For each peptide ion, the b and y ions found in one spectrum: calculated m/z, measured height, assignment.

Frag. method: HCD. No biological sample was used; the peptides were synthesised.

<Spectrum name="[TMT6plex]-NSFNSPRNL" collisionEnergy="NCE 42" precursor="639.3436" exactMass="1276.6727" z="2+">
<x>132.102 246.145 344.213 402.246 431.245 499.299 516.775 573.796 578.314 586.331 692.357 700.374 779.389 847.442 876.441 934.474</x>
<abundance>50 130 670 60 720 510 420 140 700 200 1000 150 690 140 80 220</abundance>
<ann>"y1" "y2" "b1" "y3" "b2" "y4" "b7++" "b8++" "b3" "y5" "b4" "y6" "b5" "y7" "b6" "y8"</ann>
</Spectrum>

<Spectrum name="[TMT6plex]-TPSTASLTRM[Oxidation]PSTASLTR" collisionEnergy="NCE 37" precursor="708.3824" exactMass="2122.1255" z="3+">
<x>175.119 276.167 331.218 416.730 515.303 547.320 572.830 616.350 646.348 648.367 675.364 687.387 735.400 774.419 832.452 867.948 887.504 896.965 988.551</x>
<abundance>140 20 150 10 10 20 70 30 10 30 20 1000 30 60 160 10 30 30 20</abundance>
<ann>"y1" "y2" "b1" "y8++" "b3" "y5" "b9++" "b4" "b10++" "y6" "y12++" "b5" "y7" "b6" "y8" "b15++" "b7" "y17++" "b8"</ann>
</Spectrum>

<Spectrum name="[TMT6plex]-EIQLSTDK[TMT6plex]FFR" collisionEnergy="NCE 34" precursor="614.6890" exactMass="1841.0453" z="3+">
<x>175.119 322.187 359.213 413.760 469.256 471.274 472.297 521.798 565.314 600.355 621.856 685.885 687.406 713.440 742.427 760.940 800.472 826.514 834.474 1016.546 1129.620</x>
<abundance>302 19 208 1000 38 57 132 38 57 396 57 94 208 94 189 151 38 19 226 151 38</abundance>
<ann>"y1" "y2" "b1" "y4++" "y3" "y5++" "b2" "y6++" "y7++" "b3" "y8++" "y9++" "b8++" "b4" "y10++" "b9++" "b5" "y4" "b10++" "b7" "y7"</ann>
</Spectrum>

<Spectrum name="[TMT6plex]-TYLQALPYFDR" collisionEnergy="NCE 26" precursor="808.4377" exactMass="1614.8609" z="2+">
<x>175.119 331.218 494.281 607.365 697.330 735.424 806.461 810.414 881.452 919.545 1009.510 1122.594 1179.661 1285.658 1441.756</x>
<abundance>970 220 240 250 460 290 340 190 280 1000 320 190 70 360 780</abundance>
<ann>"y1" "b1" "b2" "b3" "y5" "b4" "b5" "y6" "y7" "b6" "y8" "y9" "b8" "y10" "b10"</ann>
</Spectrum>

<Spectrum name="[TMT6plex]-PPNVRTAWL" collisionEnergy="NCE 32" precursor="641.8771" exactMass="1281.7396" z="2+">
<x>132.102 318.181 327.223 397.248 447.772 483.290 538.319 576.330 646.367 745.436 956.531 965.573</x>
<abundance>90 360 50 490 250 390 160 1000 100 50 510 60</abundance>
<ann>"y1" "y2" "b1" "b5++" "b6++" "b7++" "b3" "b8++" "y5" "y6" "y8" "b7"</ann>
</Spectrum>

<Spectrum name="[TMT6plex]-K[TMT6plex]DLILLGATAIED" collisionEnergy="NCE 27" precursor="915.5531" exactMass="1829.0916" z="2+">
<x>263.087 376.171 447.209 548.256 577.899 587.428 606.410 641.929 676.315 692.452 702.455 727.971 784.513 789.399 815.539 849.034 902.483 928.623 1041.707 1154.791 1211.813 1282.850 1383.898 1454.935</x>
<abundance>50 60 20 30 240 20 140 370 30 630 70 1000 690 30 20 480 20 80 70 70 30 50 20 20</abundance>
<ann>"y2" "y3" "y4" "y5" "b6++" "b1" "b7++" "b8++" "y7" "b9++" "b2" "b10++" "b11++" "y8" "b3" "b12++" "y9" "b4" "b5" "b6" "b7" "b8" "b9" "b10"</ann>
</Spectrum>

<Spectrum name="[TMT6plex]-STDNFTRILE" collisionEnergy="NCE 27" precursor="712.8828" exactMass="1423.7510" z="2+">
<x>148.060 261.145 317.202 374.229 418.250 526.272 530.330 533.277 582.814 639.356 647.320 778.446 794.388 892.489 1007.516 1108.563</x>
<abundance>20 70 90 20 30 390 20 760 230 1000 70 30 120 500 30 60</abundance>
<ann>"y1" "y2" "b1" "y3" "b2" "b7++" "y4" "b3" "b8++" "b9++" "b4" "y6" "b5" "y7" "y8" "y9"</ann>
</Spectrum>

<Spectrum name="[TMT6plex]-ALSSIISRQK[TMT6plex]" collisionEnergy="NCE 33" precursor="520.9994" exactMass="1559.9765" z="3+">
<x>301.207 330.721 374.237 376.276 414.291 430.779 487.321 501.323 504.334 529.332 530.837 574.353 588.355 593.361 630.896 701.440 747.467 814.524</x>
<abundance>318 91 91 727 182 91 227 227 773 727 91 273 682 227 636 1000 45 227</abundance>
<ann>"b1" "y3++" "y4++" "y1" "b2" "y5++" "y6++" "b3" "y2" "b8++" "y7++" "y8++" "b4" "b9++" "y9++" "b5" "y4" "b6"</ann>
</Spectrum>

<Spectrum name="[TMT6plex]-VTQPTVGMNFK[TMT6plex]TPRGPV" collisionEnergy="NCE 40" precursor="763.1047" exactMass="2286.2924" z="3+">
<x>215.139 272.160 329.239 428.262 430.286 525.314 558.345 622.869 626.362 716.900 756.445 766.434 816.958 831.476 855.514 865.485 912.535 980.038 983.620 1008.577 1130.688 1244.731 1304.687 1432.793 1531.862 1632.909 1729.962</x>
<abundance>160 100 800 40 550 380 1000 40 140 40 230 80 70 50 120 330 210 70 90 60 60 70 40 220 80 50 90</abundance>
<ann>"y2" "y3" "b1" "y4" "b2" "y5" "b3" "y9++" "y6" "y11++" "b5" "y12++" "y13++" "b11++" "b6" "y14++" "b7" "y16++" "y7" "b14++" "y8" "y9" "b10" "y11" "y12" "y13" "y14"</ann>
</Spectrum>

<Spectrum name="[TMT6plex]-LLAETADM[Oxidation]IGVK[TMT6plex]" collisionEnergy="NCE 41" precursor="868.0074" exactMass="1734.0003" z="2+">
<x>343.254 376.276 456.338 475.344 527.375 532.366 645.450 656.418 757.466 792.485 828.503 907.512 943.530 1090.565</x>
<abundance>1000 720 710 180 480 610 190 480 260 30 140 10 640 30</abundance>
<ann>"b1" "y1" "b2" "y2" "b3" "y3" "y4" "b4" "b5" "y5" "b6" "y6" "b7" "b8"</ann>
</Spectrum>

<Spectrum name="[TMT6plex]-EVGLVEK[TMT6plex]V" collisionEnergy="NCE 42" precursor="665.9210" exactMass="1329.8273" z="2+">
<x>359.213 458.281 475.344 515.303 604.387 607.381 628.387 703.455 727.455 816.539 856.498 873.561 972.629</x>
<abundance>1000 330 360 540 360 50 530 180 280 50 180 230 120</abundance>
<ann>"b1" "b2" "y2" "b3" "y3" "b7++" "b4" "y4" "b5" "y5" "b6" "y6" "y7"</ann>
</Spectrum>

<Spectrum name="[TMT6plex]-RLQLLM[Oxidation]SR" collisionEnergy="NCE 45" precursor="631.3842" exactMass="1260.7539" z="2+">
<x>175.119 262.151 370.753 386.271 427.295 499.355 627.414 740.498 853.582 876.497 1000.617</x>
<abundance>1000 370 190 300 170 190 210 220 130 10 40</abundance>
<ann>"y1" "y2" "b4++" "b1" "b5++" "b2" "b3" "b4" "b5" "y7" "b6"</ann>
</Spectrum>

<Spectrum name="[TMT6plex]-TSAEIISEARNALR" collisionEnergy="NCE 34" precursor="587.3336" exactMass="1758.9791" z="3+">
<x>175.119 331.218 350.714 359.240 415.236 418.250 473.283 489.287 515.294 571.836 618.330 636.357 644.359 671.875 700.421 701.380 715.392 731.414 736.899 793.441 829.464 844.498 931.530 1060.572</x>
<abundance>780 100 1000 40 50 40 120 90 90 410 910 50 120 70 40 100 220 760 370 760 40 120 40 130</abundance>
<ann>"y1" "b1" "y6++" "y3" "y7++" "b2" "y4" "b3" "y9++" "y10++" "b4" "y11++" "b10++" "y12++" "y6" "b11++" "y13++" "b5" "b12++" "b13++" "y7" "b6" "b7" "b8"</ann>
</Spectrum>